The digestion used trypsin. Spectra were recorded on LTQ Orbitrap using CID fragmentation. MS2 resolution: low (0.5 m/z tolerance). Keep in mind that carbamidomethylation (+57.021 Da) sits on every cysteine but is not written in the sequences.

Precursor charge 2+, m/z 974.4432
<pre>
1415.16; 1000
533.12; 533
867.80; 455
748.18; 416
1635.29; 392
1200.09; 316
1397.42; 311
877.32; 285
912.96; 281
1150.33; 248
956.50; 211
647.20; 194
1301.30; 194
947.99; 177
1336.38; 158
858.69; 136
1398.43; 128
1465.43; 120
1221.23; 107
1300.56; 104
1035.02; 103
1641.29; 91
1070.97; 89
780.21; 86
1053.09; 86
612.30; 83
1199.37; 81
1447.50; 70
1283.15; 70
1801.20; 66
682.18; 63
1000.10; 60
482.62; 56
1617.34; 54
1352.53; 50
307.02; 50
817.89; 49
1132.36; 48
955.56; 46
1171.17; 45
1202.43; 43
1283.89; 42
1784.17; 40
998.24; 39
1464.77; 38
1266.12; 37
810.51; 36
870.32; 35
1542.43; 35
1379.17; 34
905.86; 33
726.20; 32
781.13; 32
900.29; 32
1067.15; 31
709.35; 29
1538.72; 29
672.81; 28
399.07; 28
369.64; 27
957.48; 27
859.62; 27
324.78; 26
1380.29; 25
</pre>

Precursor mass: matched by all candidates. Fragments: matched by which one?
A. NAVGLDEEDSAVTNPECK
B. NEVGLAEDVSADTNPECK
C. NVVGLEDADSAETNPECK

C

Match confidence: very strong
Labelled peaks: 1415.16 b14; 533.12 y4; 867.80 y16^2; 748.18 y6; 1635.29 y15; 1200.09 b12; 1397.42 b14-H2O; 877.32 y7; 912.96 b9; 1150.33 y10; 647.20 y5; 1301.30 b13; 947.99 y8; 1336.38 y12; 858.69 y16-H2O^2; 1465.43 y13; 1221.23 y11; 1035.02 y9; 1641.29 b16; 780.21 b8-H2O; 1053.09 b11-H2O; 612.30 b6; 1447.50 y13-H2O; 1000.10 b10; 1617.34 y15-H2O; 307.02 y2; 1132.36 y10-H2O